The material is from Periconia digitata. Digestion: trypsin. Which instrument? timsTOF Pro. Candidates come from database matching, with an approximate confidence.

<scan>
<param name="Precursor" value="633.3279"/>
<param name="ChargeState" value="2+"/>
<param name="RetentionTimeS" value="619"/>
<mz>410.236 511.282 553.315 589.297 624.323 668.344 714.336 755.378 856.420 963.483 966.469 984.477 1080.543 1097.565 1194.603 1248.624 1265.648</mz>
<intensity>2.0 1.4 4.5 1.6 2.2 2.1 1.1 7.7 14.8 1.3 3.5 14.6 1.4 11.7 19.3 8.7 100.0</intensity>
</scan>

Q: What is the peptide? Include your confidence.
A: APLQTSDLHQR (confident)

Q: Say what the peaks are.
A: 1265.648 p, 1194.603 y10, 856.420 y7, 984.477 y8, 1097.565 y9, 755.378 y6, 553.315 y4, 966.469 y8-18, 624.323 p-18^2+, 668.344 y5, 410.236 b4, 589.297 y10-17^2+, 511.282 b5, 1080.543 y9-17, 963.483 b9

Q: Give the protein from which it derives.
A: Fimbrin (PDIGIT_LOCUS8514, A0A9W4XKY7), residues 375 to 385.